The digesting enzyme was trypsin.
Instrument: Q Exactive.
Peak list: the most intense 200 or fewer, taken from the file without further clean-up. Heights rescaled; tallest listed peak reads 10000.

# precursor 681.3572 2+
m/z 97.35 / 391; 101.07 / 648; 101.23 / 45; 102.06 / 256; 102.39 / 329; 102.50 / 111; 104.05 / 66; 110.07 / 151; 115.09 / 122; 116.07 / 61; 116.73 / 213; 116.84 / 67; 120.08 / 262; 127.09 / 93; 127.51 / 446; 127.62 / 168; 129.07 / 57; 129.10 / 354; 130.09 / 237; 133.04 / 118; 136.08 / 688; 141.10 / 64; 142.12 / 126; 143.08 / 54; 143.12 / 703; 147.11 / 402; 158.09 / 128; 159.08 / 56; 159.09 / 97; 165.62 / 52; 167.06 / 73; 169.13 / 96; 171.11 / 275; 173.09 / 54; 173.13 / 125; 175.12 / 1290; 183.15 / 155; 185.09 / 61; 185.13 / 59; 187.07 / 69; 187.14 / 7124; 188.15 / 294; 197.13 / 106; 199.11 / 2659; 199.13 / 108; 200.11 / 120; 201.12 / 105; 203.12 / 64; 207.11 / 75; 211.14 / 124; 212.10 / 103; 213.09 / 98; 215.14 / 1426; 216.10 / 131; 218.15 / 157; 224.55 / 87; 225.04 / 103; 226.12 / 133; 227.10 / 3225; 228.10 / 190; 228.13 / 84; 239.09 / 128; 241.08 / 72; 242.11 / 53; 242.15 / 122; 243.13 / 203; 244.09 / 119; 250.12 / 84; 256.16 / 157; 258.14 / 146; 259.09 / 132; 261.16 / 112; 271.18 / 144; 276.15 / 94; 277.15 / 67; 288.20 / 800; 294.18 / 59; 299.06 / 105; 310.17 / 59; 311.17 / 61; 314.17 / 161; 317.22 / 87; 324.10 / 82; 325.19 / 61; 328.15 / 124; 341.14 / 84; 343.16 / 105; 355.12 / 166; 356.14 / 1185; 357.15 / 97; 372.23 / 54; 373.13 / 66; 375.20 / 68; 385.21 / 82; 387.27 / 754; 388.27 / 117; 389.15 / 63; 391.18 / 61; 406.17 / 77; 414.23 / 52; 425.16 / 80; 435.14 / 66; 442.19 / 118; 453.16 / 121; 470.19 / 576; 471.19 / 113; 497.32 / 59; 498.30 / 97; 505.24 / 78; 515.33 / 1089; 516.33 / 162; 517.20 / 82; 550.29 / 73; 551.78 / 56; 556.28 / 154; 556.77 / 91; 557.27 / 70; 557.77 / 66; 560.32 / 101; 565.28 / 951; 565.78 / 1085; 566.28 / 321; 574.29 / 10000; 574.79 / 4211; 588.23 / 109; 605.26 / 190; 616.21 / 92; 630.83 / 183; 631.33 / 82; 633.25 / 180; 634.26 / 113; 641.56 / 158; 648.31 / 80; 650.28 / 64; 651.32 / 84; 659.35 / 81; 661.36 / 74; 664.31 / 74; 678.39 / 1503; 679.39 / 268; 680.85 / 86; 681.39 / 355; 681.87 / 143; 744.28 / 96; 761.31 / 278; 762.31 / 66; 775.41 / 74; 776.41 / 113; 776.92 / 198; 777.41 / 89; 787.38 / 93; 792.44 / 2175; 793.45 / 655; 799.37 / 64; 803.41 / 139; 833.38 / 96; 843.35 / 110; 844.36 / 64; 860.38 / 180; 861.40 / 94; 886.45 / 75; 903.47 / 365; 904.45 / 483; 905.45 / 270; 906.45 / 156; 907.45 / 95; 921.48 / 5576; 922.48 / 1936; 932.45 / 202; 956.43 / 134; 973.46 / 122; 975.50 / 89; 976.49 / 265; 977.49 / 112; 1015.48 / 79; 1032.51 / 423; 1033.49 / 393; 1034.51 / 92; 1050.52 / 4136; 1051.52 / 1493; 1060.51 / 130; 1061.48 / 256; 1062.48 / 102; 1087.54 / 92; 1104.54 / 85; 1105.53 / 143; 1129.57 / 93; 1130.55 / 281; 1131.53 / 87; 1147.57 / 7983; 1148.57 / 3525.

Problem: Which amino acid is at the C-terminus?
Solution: The residue is arginine (R).

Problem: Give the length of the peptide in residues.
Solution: 11 residues long.

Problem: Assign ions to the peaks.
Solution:
101.07,immonium Q
102.06,immonium E
136.08,immonium Y
158.09,y1-NH3
175.12,y1
183.15,int LP-CO
187.14,a2
188.15,a2 13C
197.13,b2-H2O
199.11,int PE-CO
200.11,int PE-CO 13C
211.14,int LP
215.14,b2
216.10,int EN-CO
227.10,int PE
228.10,int PE 13C
228.13,int QV
241.08,int EE-H2O
244.09,int EN
259.09,int EE
271.18,y2-NH3
288.20,y2
294.18,b3-H2O
355.12,int EEN-H2O
356.14,int PEE
357.15,int PEE 13C
373.13,int EEN
387.27,y3
388.27,y3 13C
406.17,int NYQ
470.19,int PEEN
471.19,int PEEN 13C
498.30,y4-NH3
505.24,int NYQV
515.33,y4
516.33,y4 13C
565.28,y9-H2O^2
565.78,y9-NH3^2
566.28,y9-NH3^2 13C
574.29,y9^2
574.79,y9^2 13C
630.83,y10^2
631.33,y10^2 13C
633.25,int PEENY
661.36,y5-NH3
678.39,y5
679.39,y5 13C
761.31,int PEENYQ
762.31,int PEENYQ 13C
775.41,y6-NH3
792.44,y6
793.45,y6 13C
903.47,y7-H2O
904.45,y7-NH3
905.45,y7-NH3 13C
921.48,y7
922.48,y7 13C
1032.51,y8-H2O
1033.49,y8-NH3
1034.51,y8-NH3 13C
1050.52,y8
1051.52,y8 13C
1129.57,y9-H2O
1130.55,y9-NH3
1147.57,y9
1148.57,y9 13C

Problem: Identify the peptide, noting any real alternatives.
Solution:
1) TLPEENYQVLR | confident

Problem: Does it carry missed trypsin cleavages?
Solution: Zero missed sites.